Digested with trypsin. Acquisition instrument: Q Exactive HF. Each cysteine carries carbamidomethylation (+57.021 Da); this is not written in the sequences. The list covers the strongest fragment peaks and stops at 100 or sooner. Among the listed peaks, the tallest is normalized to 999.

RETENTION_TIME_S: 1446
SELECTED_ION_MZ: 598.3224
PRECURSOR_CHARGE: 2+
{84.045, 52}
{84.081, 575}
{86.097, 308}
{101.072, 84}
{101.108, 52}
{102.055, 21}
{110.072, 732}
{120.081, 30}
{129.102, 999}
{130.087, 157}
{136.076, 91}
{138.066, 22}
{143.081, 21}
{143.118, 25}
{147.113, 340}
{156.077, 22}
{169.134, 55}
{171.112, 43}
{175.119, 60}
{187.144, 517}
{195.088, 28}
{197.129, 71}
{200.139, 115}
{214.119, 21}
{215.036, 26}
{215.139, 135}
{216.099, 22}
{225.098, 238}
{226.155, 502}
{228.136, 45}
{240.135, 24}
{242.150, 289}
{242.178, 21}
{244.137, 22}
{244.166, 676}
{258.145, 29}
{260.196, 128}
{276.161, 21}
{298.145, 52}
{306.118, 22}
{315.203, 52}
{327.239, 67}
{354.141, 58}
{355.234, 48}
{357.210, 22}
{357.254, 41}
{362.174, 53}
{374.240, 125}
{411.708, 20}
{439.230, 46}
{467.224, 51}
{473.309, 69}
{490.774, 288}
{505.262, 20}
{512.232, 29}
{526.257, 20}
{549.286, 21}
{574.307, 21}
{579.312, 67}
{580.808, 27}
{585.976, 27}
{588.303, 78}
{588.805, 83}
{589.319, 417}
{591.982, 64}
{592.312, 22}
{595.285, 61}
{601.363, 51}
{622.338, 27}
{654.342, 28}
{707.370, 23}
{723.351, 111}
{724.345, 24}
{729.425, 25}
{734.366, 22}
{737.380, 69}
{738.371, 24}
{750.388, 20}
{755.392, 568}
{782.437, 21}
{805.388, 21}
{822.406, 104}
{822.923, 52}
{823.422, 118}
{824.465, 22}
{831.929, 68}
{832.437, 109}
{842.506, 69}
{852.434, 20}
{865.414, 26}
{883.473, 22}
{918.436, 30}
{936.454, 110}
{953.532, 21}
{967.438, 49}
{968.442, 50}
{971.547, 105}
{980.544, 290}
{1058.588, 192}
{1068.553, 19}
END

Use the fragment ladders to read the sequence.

The precursor ion (m/z 598.3224, charge 2+) has a neutral mass of 1194.630 Da.

y series, C-terminal residue first, counted from water plus a proton (19.018):
y1 147.113: +128.095 = K
y2 260.196: +113.083 = L/I
y3 374.240: +114.044 = N
y4 473.309: +99.069 = V
y5 601.363: +128.054 = Q
y6 729.425: +128.062 = Q
y7 842.506: +113.081 = L/I
y8 971.547: +129.041 = E
y9 1058.588: +87.041 = S
Delta mass, final y ion to intact peptide (MH+): 137.05 = H

The b ladder begins at 1.007 (a proton) and is read from the N-terminus:
b2 225.098: +224.091 = a gap that fits H + S (order open)
b3 354.141: +129.043 = E
b4 467.224: +113.083 = L/I
b5 595.285: +128.061 = Q
b6 723.351: +128.066 = Q
b7 822.406: +99.055 = V
b8 936.454: +114.048 = N
The whole peptide (MH+ - H2O) lies 241.17 above the last b ion, matching a gap that fits K + L/I (order open)

Record: peptide HSEIQQVNLK, matched; mass 1194.636 Da, calculated. The mass differences alone cannot distinguish L from I.

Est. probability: 0.99
Fragment ions:
84.045,E-H2O immonium
84.081,K-NH3 immonium
86.097,L/I immonium
101.072,Q immonium
101.108,K immonium
102.055,E immonium
110.072,H immonium
129.102,y1-H2O
130.087,y1-NH3
147.113,y1
225.098,b2
260.196,y2
298.145,b5++
354.141,b3
357.210,y3-NH3
362.174,b6++
374.240,y3
411.708,b7++
439.230,a4
467.224,b4
473.309,y4
589.319,parent-H2O++
595.285,b5
601.363,y5
723.351,b6
729.425,y6
805.388,b7-NH3
822.406,b7
842.506,y7
918.436,b8-H2O
936.454,b8
953.532,y8-H2O
971.547,y8
1058.588,y9